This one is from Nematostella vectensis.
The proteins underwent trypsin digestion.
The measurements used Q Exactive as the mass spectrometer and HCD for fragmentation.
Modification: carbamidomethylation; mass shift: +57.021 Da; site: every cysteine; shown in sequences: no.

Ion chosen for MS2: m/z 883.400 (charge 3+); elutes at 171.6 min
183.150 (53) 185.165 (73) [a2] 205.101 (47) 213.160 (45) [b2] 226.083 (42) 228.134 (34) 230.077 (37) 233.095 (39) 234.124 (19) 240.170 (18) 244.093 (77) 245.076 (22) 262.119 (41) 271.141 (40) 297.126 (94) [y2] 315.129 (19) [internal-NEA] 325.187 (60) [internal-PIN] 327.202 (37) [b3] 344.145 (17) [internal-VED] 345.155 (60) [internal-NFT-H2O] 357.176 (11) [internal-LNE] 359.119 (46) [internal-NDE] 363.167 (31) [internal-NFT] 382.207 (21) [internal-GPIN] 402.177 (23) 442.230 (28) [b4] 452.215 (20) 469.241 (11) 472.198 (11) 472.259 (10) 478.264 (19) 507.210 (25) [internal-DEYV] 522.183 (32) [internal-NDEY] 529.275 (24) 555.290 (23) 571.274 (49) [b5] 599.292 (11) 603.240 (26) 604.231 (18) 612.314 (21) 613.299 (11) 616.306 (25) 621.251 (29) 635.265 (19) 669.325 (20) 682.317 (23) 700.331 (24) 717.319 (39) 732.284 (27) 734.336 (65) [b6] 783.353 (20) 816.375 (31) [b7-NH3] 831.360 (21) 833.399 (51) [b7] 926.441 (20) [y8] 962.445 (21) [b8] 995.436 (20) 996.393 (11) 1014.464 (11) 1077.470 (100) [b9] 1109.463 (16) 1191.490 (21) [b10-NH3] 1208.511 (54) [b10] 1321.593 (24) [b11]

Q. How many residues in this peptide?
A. 23 residues long.

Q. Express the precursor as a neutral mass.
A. Evaluating 3 × (m/z − 1.00728) gives 2647.178 Da.

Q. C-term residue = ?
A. The residue is phenylalanine (F).

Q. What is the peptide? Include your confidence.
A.
1) LVNDEYVEDMLNEASGPINFTMF (0.99)

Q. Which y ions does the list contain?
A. y2 and y8.

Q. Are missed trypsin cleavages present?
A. No missed cleavages.

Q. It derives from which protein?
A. EF-hand domain-containing protein (NEMVEDRAFT_v1g184228, A7S0P5), residues 40 to 62.